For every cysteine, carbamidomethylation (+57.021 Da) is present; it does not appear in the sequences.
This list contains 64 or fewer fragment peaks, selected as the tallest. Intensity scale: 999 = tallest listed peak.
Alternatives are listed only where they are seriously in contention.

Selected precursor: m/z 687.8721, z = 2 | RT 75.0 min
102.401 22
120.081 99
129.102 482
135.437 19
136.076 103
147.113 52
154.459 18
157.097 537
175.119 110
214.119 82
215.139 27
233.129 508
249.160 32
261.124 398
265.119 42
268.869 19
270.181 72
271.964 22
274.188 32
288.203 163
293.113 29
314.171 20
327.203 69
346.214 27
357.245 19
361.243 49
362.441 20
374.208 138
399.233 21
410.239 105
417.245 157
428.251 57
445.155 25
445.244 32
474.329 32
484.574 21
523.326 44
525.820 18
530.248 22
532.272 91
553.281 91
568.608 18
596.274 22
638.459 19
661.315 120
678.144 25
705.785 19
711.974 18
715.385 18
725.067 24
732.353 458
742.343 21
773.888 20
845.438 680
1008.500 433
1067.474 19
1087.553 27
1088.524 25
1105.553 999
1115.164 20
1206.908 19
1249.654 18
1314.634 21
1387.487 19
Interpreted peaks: a1 at 129.102, Imm-Y at 136.076, b1 at 157.097, y1 at 175.119, PY-CO internal at 233.129, PY internal at 261.124, b2 at 270.181, y2 at 288.203, LAE internal at 314.171, LPY internal at 374.208, y3-H2O at 399.233, y3 at 417.245, AEDE internal at 445.155, PYLA internal at 445.244, y4 at 532.272, y9++ at 553.281, y5 at 661.315, y6 at 732.353, y7 at 845.438, y8 at 1008.500, y9-NH3 at 1088.524, y9 at 1105.553
Peptide call: [+43.0058]-LLPYLAEDELR
ID confidence: secure, 99%
Chemical formula: C62H99N15O20
Calculated monoisotopic mass: 1373.7191 Da
Mass error: +7.7 ppm
Explained intensity: 81%
Backbone bonds with an ion: 10 of 10
Protein match: Platelet glycoprotein Ib beta chain (GP1BB, P13224)
Position in protein: 128-138
Neutral mass: 1373.730 Da
Order taken from the database: none

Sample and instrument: The material is from Homo sapiens. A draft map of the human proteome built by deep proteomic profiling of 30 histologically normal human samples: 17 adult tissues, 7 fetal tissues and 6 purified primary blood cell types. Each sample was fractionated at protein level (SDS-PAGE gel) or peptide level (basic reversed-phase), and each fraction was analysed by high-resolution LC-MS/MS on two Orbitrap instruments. Recorded for this sample: clinical group: histologically normal; time: adult; material: lung; extract: basic reversed-phase peptide fractionation; method: basic reversed-phase fractionation, LTQ Orbitrap Velos; fraction: 19. The peptides result from digestion with trypsin. The method of fragmentation was HCD.